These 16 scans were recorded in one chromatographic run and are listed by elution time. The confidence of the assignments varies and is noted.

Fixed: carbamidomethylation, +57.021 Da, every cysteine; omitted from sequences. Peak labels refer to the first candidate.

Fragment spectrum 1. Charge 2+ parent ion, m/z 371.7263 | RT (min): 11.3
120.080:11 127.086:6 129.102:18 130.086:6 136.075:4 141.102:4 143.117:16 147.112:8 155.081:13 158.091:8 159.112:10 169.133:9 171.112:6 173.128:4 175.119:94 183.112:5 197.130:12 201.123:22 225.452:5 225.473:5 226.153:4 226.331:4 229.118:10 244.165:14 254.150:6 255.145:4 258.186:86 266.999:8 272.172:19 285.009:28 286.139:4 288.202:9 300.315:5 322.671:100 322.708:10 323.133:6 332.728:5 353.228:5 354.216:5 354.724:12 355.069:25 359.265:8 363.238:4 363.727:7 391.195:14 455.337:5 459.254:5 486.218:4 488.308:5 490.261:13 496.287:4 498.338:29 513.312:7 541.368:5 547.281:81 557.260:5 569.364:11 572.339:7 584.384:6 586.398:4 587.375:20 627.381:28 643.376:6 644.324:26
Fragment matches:
- 129.102: y(1)-H2O
- 130.086: y(1)-NH3
- 143.117: a(2)
- 147.112: y(1)
- 171.112: b(2)
- 226.153: y(2)-H2O
- 244.165: y(2)
- 459.254: y(4)
- 572.339: y(5)
- 643.376: y(6)
Likeliest peptide: VAISQPK [90%]
Matched intensity: 9%; Bond coverage: 5 of 6; Observed mass: 741.438 Da

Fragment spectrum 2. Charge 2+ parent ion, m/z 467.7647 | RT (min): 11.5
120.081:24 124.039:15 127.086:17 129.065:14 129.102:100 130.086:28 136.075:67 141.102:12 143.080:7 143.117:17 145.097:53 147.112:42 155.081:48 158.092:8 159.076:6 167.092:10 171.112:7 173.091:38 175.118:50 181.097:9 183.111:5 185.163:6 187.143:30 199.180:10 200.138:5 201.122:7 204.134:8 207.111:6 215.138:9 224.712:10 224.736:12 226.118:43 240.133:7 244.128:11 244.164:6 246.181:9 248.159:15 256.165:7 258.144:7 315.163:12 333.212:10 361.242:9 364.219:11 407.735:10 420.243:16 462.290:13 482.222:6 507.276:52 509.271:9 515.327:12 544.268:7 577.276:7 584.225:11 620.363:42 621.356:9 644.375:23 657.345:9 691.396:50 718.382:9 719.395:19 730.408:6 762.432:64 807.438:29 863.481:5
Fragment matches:
- 129.102: y(1)-H2O
- 130.086: y(1)-NH3
- 143.080: internal-AA
- 145.097: a(2)
- 147.112: y(1)
- 155.081: b(2)-H2O
- 173.091: b(2)
- 183.111: internal-IS-H2O
- 201.122: internal-IS
- 226.118: b(3)-H2O
- 244.128: b(3)
- 246.181: y(2)
- 256.165: internal-AAI
- 315.163: b(4)
- 333.212: y(3)
- 420.243: y(4)
- 507.276: y(5)
- 620.363: y(6)
- 691.396: y(7)
- 762.432: y(8)
- 863.481: y(9)
Likeliest peptide: ATAAISSSVK [99%]
Matched intensity: 53%; Bond coverage: 9 of 9; Observed mass: 933.515 Da

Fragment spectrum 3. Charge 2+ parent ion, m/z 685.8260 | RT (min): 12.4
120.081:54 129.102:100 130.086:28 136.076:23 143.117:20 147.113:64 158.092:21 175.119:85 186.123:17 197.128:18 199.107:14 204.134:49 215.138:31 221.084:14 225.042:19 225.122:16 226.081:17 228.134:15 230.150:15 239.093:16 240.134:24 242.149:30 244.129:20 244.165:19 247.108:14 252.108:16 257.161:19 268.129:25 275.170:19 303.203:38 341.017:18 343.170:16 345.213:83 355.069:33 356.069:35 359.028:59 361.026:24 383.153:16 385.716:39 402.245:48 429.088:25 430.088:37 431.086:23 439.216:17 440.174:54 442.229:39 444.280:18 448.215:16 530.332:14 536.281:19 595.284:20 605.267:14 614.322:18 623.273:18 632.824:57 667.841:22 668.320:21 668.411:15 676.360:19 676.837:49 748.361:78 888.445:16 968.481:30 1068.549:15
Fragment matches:
- 120.081: immonium F
- 129.102: y(1)-H2O
- 130.086: y(1)-NH3
- 147.113: y(1)
- 186.123: y(2)-H2O
- 204.134: y(2)
- 215.138: a(2)
- 225.122: b(2)-H2O
- 257.161: y(3)-H2O
- 275.170: y(3)
- 536.281: y(5)
- 595.284: a(5)
- 605.267: b(5)-H2O
- 623.273: b(5)
- 748.361: y(7)
Likeliest peptide: ELENHPDFNAGK [90%]
Matched intensity: 29%; Bond coverage: 5 of 11; Observed mass: 1369.637 Da

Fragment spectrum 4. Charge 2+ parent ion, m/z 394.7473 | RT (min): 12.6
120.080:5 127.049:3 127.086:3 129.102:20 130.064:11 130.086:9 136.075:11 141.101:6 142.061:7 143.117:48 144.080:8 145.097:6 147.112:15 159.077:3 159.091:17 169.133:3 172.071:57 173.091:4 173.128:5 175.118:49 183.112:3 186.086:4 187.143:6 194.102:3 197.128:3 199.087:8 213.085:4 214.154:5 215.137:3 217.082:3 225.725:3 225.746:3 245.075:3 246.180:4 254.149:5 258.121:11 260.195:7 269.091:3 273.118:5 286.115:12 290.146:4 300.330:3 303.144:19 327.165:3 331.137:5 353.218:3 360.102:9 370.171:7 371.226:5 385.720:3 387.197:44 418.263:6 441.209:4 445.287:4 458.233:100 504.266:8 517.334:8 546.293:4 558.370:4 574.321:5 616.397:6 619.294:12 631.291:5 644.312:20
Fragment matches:
- 129.102: y(1)-H2O
- 130.086: y(1)-NH3
- 145.097: a(2)
- 147.112: y(1)
- 173.091: b(2)
- 246.180: y(2)
- 254.149: b(3)-H2O
- 353.218: b(4)-H2O
- 371.226: b(4)
- 418.263: y(4)
- 517.334: y(5)
- 616.397: y(6)
Likeliest peptide: ATVVTAVK [90%]
Matched intensity: 13%; Bond coverage: 5 of 7; Observed mass: 787.480 Da

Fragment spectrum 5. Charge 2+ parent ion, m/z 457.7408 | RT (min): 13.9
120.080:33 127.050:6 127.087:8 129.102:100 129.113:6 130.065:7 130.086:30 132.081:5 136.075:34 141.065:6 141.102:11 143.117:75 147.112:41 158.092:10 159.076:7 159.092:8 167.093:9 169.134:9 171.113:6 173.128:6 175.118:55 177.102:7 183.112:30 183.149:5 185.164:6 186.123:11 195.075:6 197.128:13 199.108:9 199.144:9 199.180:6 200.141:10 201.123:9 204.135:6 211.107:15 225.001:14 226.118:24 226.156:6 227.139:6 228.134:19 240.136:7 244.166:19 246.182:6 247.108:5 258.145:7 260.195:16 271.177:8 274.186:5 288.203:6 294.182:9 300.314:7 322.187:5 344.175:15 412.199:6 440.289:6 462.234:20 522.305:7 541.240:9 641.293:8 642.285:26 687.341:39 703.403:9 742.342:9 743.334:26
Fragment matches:
- 129.102: y(1)-H2O
- 130.086: y(1)-NH3
- 147.112: y(1)
- 159.092: immonium W
- 200.141: a(2)
- 211.107: b(2)-NH3
- 228.134: b(2)
- 258.145: y(2)-H2O
- 344.175: y(5)++
- 412.199: internal-PQW
- 462.234: y(3)
- 541.240: internal-PQWE
- 687.341: y(5)
Likeliest peptide: LNPQWEK [65%]; something else [35%]
Observed mass: 913.467 Da

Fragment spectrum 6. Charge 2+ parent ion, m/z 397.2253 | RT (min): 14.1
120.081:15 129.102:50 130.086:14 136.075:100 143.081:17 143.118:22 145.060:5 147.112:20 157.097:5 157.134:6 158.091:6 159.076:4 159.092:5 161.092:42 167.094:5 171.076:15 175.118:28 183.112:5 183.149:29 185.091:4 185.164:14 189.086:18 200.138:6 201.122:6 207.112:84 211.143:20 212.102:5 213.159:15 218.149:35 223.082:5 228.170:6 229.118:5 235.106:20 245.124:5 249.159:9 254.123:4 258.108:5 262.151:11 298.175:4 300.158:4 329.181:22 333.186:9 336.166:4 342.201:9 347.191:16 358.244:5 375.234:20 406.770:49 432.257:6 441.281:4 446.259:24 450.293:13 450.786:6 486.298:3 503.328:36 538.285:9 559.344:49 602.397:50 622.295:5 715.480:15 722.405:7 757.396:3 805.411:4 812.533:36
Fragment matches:
- 129.102: y(1)-H2O
- 130.086: y(1)-NH3
- 136.075: immonium Y
- 147.112: y(1)
- 200.138: y(2)-H2O
- 201.122: y(2)-NH3
- 207.112: a(2)
- 218.149: y(2)
- 235.106: b(2)
- 329.181: y(3)-H2O
- 342.201: internal-LVE
- 347.191: y(3)
- 446.259: y(4)
- 559.344: y(5)
- 722.405: y(6)
Likeliest peptide: AYLVEAK [99%]
Matched intensity: 43%; Bond coverage: 6 of 6; Observed mass: 792.436 Da

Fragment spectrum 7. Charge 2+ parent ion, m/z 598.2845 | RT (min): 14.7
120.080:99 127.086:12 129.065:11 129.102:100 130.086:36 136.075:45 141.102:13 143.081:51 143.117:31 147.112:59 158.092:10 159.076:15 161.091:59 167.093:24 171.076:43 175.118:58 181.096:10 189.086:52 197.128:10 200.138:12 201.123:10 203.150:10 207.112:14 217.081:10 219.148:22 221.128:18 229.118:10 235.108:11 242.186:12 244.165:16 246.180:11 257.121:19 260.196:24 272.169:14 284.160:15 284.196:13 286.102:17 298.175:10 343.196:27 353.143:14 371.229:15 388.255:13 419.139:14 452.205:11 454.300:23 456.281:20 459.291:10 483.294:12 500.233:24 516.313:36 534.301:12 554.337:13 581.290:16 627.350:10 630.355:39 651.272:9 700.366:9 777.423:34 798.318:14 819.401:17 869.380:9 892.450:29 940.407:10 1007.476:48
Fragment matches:
- 120.080: immonium F
- 129.065: internal-GA
- 129.102: y(1)-H2O
- 130.086: y(1)-NH3
- 147.112: y(1)
- 161.091: a(2)
- 171.076: b(2)-H2O
- 189.086: b(2)
- 217.081: internal-TD
- 242.186: y(2)-H2O
- 257.121: internal-GAQ
- 260.196: y(2)
- 286.102: b(3)-H2O
- 371.229: y(3)-NH3
- 388.255: y(3)
- 419.139: b(4)
- 459.291: y(4)
- 516.313: y(5)
- 630.355: y(6)
- 777.423: y(7)
- 892.450: y(8)
- 1007.476: y(9)
Likeliest peptide: STDDFNGAQLK [99%]
Matched intensity: 52%; Bond coverage: 9 of 10; Observed mass: 1194.554 Da

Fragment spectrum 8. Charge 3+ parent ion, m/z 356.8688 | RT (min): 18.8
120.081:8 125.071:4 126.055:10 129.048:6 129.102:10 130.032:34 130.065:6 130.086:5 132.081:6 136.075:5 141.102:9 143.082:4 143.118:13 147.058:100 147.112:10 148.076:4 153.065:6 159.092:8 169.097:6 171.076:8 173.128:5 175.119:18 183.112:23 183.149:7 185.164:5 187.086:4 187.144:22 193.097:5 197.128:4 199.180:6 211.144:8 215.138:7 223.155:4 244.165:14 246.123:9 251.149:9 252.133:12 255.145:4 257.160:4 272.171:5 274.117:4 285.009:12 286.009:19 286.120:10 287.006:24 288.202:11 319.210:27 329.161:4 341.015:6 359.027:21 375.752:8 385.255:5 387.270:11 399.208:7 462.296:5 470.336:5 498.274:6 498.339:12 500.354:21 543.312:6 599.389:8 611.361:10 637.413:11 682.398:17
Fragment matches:
- 159.092: immonium W
- 173.128: a(2)
- 175.119: y(1)
- 183.112: b(2)-H2O
- 399.208: y(3)
- 498.274: y(4)
- 611.361: y(5)
- 682.398: y(6)
Likeliest peptide: LSWALVHSR [90%]
Matched intensity: 13%; Bond coverage: 5 of 8; Observed mass: 1067.585 Da

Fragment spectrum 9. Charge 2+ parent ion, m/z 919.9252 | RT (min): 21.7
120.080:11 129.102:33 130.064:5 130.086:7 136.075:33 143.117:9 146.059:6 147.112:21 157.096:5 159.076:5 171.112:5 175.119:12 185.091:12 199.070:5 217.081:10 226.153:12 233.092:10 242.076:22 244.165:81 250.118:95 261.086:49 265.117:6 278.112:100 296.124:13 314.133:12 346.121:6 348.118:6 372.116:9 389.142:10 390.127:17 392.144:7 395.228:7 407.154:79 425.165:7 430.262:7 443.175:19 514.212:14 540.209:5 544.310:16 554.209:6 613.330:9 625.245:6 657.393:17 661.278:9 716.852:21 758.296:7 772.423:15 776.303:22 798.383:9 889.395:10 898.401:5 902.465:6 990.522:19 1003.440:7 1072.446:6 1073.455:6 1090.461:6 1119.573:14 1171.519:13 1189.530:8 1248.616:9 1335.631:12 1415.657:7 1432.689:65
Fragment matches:
- 120.080: immonium F
- 129.102: y(1)-H2O
- 130.086: y(1)-NH3
- 136.075: immonium Y
- 147.112: y(1)
- 157.096: internal-PS-CO
- 185.091: internal-PS
- 199.070: internal-SE-H2O
- 217.081: internal-SE
- 226.153: y(2)-H2O
- 244.165: y(2)
- 250.118: a(2)
- 261.086: b(2)-NH3
- 278.112: b(2)
- 296.124: internal-EPS-H2O
- 314.133: internal-EPS
- 346.121: internal-SEE
- 389.142: b(3)-H2O
- 390.127: b(3)-NH3
- 407.154: b(3)
- 430.262: y(4)
- 443.175: internal-EPSE
- 514.212: internal-PSEEA
- 544.310: y(5)
- 657.393: y(6)
- 661.278: internal-PSEEAF
- 716.852: y(13)++
- 772.423: y(7)
- 902.465: y(8)-NH3
- 990.522: y(9)
- 1119.573: y(10)
- 1248.616: y(11)
- 1335.631: y(12)
- 1415.657: y(13)-NH3
- 1432.689: y(13)
Likeliest peptide: NYEPSEEAFDINSVPK [99%]
Matched intensity: 78%; Bond coverage: 12 of 15; Protein's organism: Arabidopsis thaliana; Observed mass: 1837.836 Da

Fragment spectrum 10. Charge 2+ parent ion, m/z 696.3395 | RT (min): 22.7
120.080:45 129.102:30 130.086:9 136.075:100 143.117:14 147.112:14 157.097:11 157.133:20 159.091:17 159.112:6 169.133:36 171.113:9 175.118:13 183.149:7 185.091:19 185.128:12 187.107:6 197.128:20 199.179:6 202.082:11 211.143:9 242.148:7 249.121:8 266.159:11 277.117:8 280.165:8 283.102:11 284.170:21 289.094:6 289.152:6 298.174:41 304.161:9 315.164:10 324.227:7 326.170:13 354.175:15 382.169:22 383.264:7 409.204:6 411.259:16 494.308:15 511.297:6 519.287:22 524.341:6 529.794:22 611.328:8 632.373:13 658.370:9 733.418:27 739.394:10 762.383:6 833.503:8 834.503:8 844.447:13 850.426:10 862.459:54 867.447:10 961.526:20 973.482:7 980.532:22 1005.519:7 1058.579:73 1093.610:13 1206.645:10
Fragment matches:
- 120.080: immonium F
- 129.102: y(1)-H2O
- 130.086: y(1)-NH3
- 147.112: y(1)
- 159.091: immonium W
- 266.159: y(2)-H2O
- 284.170: y(2)
- 511.297: y(4)
- 658.370: y(5)
- 844.447: y(6)
- 973.482: y(7)
Likeliest peptide: AAFEEWFVQHK [90%]
Matched intensity: 17%; Bond coverage: 6 of 10; Observed mass: 1390.664 Da

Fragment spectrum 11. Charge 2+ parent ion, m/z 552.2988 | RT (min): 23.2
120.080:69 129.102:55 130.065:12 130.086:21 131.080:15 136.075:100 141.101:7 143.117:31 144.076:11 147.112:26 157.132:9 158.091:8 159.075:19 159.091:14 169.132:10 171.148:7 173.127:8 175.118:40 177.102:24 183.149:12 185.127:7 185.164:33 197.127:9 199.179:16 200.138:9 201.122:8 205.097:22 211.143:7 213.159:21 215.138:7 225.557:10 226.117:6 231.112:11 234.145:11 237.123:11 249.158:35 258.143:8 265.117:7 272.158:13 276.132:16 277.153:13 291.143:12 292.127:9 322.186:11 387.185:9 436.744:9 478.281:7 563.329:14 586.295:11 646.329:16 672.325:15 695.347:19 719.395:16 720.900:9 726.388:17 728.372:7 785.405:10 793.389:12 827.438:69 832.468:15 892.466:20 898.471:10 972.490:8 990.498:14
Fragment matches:
- 120.080: immonium F
- 136.075: immonium Y
- 158.091: y(1)-NH3
- 175.118: y(1)
- 249.158: a(2)
- 277.153: b(2)
- 322.186: y(2)
- 563.329: y(4)
- 726.388: y(5)
- 827.438: y(6)
- 972.490: y(7)-H2O
- 990.498: y(7)
Likeliest peptide: LYTYQIFR [99%]
Matched intensity: 36%; Bond coverage: 6 of 7; Observed mass: 1102.583 Da

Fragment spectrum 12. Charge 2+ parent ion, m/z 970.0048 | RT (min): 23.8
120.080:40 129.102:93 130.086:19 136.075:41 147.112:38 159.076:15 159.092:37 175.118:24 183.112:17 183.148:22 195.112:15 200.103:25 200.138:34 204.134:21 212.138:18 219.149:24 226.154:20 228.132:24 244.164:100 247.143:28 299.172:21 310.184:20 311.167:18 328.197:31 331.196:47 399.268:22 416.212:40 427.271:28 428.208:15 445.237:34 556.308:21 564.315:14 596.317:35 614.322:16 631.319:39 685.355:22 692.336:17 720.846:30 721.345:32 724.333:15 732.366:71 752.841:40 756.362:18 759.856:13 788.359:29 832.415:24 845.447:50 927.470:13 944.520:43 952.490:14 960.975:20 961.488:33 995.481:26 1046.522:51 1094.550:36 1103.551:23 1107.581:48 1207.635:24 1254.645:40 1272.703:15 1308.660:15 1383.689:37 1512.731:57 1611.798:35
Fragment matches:
- 120.080: immonium F
- 129.102: y(1)-H2O
- 130.086: y(1)-NH3
- 136.075: immonium Y
- 147.112: y(1)
- 159.092: immonium W
- 183.112: b(2)-NH3
- 200.103: internal-AQ
- 200.138: b(2)
- 226.154: y(2)-H2O
- 228.132: internal-QV
- 244.164: y(2)
- 299.172: internal-AQV
- 310.184: b(3)-H2O
- 311.167: b(3)-NH3
- 328.197: b(3)
- 331.196: y(3)
- 399.268: a(4)
- 427.271: b(4)
- 428.208: y(4)-NH3
- 445.237: y(4)
- 556.308: b(5)
- 631.319: y(5)
- 685.355: b(6)
- 732.366: y(6)
- 832.415: b(7)
- 845.447: y(7)
- 944.520: y(8)
- 961.488: precursor-NH3++
- 995.481: b(8)
- 1094.550: b(9)
- 1107.581: y(9)
- 1207.635: b(10)
- 1254.645: y(10)
- 1383.689: y(11)
- 1512.731: y(12)
- 1611.798: y(13)
Likeliest peptide: KAQVEEFYVITWNSPK [99%]
Matched intensity: 68%; Bond coverage: 14 of 15; Observed mass: 1937.995 Da

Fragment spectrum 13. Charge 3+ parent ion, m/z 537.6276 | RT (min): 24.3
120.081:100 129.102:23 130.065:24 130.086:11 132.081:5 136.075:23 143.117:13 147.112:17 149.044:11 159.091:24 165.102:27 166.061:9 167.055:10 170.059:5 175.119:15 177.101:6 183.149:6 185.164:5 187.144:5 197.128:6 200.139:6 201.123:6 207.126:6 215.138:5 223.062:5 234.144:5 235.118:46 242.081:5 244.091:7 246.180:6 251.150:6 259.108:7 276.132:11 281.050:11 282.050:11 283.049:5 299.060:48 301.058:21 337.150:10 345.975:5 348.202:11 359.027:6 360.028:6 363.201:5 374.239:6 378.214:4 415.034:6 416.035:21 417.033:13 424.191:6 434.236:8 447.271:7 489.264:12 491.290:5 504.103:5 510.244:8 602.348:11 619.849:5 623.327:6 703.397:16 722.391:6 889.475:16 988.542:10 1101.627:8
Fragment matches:
- 120.081: immonium F
- 129.102: y(1)-H2O
- 130.086: y(1)-NH3
- 147.112: y(1)
- 159.091: immonium W
- 246.180: y(2)
- 259.108: b(2)-NH3
- 276.132: b(2)
- 348.202: internal-PHL
- 374.239: y(3)
- 447.271: internal-PHLV
- 489.264: y(4)
- 510.244: b(4)
- 602.348: y(5)
- 619.849: y(10)++
- 623.327: b(5)
- 703.397: y(6)
- 722.391: b(6)
- 889.475: y(7)
- 988.542: y(8)
- 1101.627: y(9)
Likeliest peptide: FQPHLVWTLDQVK [99%]
Matched intensity: 41%; Bond coverage: 11 of 12; Observed mass: 1609.861 Da

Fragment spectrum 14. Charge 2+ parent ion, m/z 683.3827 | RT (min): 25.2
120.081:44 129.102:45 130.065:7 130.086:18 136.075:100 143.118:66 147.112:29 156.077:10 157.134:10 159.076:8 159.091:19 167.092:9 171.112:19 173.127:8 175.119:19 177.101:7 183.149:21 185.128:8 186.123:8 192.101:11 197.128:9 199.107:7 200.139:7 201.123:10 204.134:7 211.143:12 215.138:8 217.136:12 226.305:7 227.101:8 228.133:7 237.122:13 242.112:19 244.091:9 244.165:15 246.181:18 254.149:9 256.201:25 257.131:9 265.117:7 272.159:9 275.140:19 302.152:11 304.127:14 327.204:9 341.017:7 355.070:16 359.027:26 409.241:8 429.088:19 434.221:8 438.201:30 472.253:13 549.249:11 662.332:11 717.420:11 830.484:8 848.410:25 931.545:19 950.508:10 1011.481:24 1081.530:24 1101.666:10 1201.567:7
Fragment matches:
- 129.102: y(1)-H2O
- 130.086: y(1)-NH3
- 136.075: immonium Y
- 147.112: y(1)
- 237.122: a(2)
- 254.149: internal-TGI-H2O
- 265.117: b(2)
- 272.159: internal-TGI
- 304.127: b(3)-H2O
- 717.420: y(6)
- 830.484: y(7)
- 931.545: y(8)
- 1101.666: y(10)
Likeliest peptide: YTGITLSIEQLK [90%]
Matched intensity: 28%; Bond coverage: 5 of 11; Observed mass: 1364.751 Da

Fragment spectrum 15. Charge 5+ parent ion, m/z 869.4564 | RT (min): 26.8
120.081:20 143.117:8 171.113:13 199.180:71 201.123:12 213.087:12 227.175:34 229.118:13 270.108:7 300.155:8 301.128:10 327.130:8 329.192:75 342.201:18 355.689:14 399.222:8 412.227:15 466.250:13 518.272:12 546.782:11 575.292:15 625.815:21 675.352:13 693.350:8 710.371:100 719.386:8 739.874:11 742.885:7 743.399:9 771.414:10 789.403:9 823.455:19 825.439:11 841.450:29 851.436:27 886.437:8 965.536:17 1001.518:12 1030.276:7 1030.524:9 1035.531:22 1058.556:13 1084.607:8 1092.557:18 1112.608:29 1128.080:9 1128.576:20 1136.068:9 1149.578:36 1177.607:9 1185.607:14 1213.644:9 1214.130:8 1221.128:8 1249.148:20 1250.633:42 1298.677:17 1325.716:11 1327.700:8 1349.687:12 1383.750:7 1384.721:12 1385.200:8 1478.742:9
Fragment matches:
- 120.081: immonium F
- 143.117: internal-VA-CO
- 171.113: internal-VA
- 199.180: a(2)
- 201.123: internal-IS
- 213.087: internal-DP
- 227.175: b(2)
- 229.118: internal-LD
- 270.108: internal-GPD
- 300.155: internal-AVE
- 327.130: internal-GGPD
- 329.192: y(3)
- 342.201: b(3)
- 355.689: y(6)++
- 399.222: internal-PTIS
- 412.227: y(7)++
- 466.250: y(4)
- 518.272: y(9)++
- 546.782: y(10)++
- 575.292: y(11)++
- 625.815: y(12)++
- 675.352: y(13)++
- 693.350: y(6)-NH3
- 710.371: y(6)
- 739.874: y(14)++
- 771.414: internal-PIREQF
- 789.403: y(15)++
- 823.455: y(7)
- 965.536: b(8)
- 1035.531: y(9)
- 1084.607: a(9)
- 1092.557: y(10)
- 1112.608: b(9)
- 1128.576: b(19)++
- 1149.578: y(11)
- 1249.148: b(22)++
- 1250.633: y(12)
- 1298.677: b(23)++
- 1349.687: y(13)
- 1478.742: y(14)
Likeliest peptide: LLDPIREQFPTISFADFHQLAGVVAVEVTGGPDIPFHPGR [90%]
Matched intensity: 76%; Bond coverage: 18 of 39; Observed mass: 4342.246 Da

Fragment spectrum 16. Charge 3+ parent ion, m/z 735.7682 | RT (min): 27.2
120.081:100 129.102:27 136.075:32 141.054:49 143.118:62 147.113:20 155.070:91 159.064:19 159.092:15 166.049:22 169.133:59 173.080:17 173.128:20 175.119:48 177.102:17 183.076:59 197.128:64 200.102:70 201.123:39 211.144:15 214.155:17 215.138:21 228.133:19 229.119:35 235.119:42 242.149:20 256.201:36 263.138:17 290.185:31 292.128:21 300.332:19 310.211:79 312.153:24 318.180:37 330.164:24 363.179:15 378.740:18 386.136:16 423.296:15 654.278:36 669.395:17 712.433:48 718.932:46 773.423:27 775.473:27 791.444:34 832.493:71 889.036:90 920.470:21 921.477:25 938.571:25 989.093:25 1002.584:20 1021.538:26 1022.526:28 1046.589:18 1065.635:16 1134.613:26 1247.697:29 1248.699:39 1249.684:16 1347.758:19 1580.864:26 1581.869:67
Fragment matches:
- 175.119: y(1)
- 201.123: a(2)
- 229.119: b(2)
- 242.149: internal-LGA
- 312.153: b(3)-H2O
- 330.164: b(3)
- 669.395: y(12)++
- 712.433: y(6)
- 718.932: y(13)++
- 775.473: y(14)++
- 832.493: y(15)++
- 889.036: y(16)++
- 938.571: y(17)++
- 989.093: y(18)++
Likeliest peptide: LDTVLNIVLGALRDPELVVR [90%]
Matched intensity: 25%; Bond coverage: 9 of 19; Observed mass: 2204.283 Da

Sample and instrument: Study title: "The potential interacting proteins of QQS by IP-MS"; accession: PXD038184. Sample organism: Arabidopsis thaliana. The study looks for proteins that interact with QQS during Arabidopsis pollen development. Anther proteins from wild type and from plants overexpressing tagged QQS (35S:QQS-Flag or 35S:QQS-GFP) at flower stages 12-15 were immunoprecipitated with anti-Flag or GFP-Trap beads and analysed by mass spectrometry. Sample details: material: anthers; time: flower stage 12-15; extract: immunoprecipitate. Cleavage enzyme: trypsin. Fragmentation by HCD; spectra measured on LTQ.